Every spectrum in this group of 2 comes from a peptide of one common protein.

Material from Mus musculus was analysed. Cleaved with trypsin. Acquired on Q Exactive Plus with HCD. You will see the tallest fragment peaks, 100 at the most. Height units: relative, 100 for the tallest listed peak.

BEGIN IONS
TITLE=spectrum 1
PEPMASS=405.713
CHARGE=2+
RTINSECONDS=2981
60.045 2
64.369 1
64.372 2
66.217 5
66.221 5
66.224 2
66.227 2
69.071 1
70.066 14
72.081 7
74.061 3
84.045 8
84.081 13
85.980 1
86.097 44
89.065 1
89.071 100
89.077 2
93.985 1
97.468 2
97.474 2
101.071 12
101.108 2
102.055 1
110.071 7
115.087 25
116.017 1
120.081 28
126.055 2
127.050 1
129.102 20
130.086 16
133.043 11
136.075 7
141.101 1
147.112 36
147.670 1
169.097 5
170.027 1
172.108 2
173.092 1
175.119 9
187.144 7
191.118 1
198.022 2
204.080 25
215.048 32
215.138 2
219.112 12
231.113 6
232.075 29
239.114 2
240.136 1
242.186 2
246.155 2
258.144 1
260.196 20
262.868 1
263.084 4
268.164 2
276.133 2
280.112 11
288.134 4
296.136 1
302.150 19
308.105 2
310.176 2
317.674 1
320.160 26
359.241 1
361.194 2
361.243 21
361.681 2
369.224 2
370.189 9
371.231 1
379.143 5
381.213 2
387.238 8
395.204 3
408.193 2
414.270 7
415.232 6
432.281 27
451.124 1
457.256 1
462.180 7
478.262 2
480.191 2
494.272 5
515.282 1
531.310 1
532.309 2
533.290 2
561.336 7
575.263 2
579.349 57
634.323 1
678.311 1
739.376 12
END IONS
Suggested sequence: AC(cam)FATIK [confident]
Annotated peaks: y5 579.349, imm. L/I 86.097, y1 147.112, b2 232.075, imm. F 120.081, y4 432.281, int FAT 320.160, a2 204.080, y3 361.243, y1-H2O 129.102, y2 260.196, int FAT-H2O 302.150, y1-NH3 130.086, imm. K-NH3 84.081, int FA 219.112, y6 739.376, int C(cam)F-CO 280.112, imm. C(cam) 133.043, y6++ 370.189, y4-H2O 414.270, int TI-CO 187.144, y5-H2O 561.336, b3 379.143, imm. T 74.061, int C(cam)F 308.105, int C(cam)FAT 480.191, y2-H2O 242.186, imm. K 101.108, y6-NH3++ 361.681, int TI 215.138, int FA-CO 191.118, int AT 173.092

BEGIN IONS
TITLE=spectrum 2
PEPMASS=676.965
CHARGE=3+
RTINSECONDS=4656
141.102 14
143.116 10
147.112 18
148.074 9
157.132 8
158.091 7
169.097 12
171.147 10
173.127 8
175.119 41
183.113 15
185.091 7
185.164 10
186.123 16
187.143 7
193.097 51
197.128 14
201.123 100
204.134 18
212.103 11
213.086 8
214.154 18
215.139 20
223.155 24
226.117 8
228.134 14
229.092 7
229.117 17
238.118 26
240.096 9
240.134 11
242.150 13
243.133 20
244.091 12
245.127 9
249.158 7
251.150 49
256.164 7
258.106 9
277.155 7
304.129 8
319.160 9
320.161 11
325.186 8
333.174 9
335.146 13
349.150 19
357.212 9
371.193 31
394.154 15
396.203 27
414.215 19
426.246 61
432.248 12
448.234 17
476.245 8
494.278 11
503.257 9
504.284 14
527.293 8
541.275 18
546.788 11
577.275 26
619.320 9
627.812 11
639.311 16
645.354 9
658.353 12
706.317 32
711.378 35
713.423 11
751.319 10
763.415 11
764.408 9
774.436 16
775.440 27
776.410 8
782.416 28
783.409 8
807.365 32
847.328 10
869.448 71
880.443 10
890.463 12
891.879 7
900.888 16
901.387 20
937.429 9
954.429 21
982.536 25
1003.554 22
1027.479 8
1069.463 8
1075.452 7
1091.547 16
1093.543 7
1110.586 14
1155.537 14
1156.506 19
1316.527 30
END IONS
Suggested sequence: DLGGNAK(cam)C(cam)SDFTEEIC(cam)R [probable]
Annotated peaks: a2 201.123, y1 175.119, y5 706.317, y6 807.365, y10 1316.527, y4 577.275, y7 954.429, y15++ isotope 901.387, y9 1156.506, y3 448.234, b2 229.117, y15++ 900.888, int LGG 228.134, y2 335.146, y11++ 751.319, y8 1069.463, y1-NH3 158.091, y15-H2O++ 891.879, int GGN 229.092, b10 1075.452

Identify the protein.
Isocitrate dehydrogenase [NAD] subunit alpha, mitochondrial (Idh3a, Q9D6R2).

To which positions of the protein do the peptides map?
ACFATIK (330-336), DLGGNAKCSDFTEEICR (344-360).

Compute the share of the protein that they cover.
7% of the protein: 24 of 366 residues.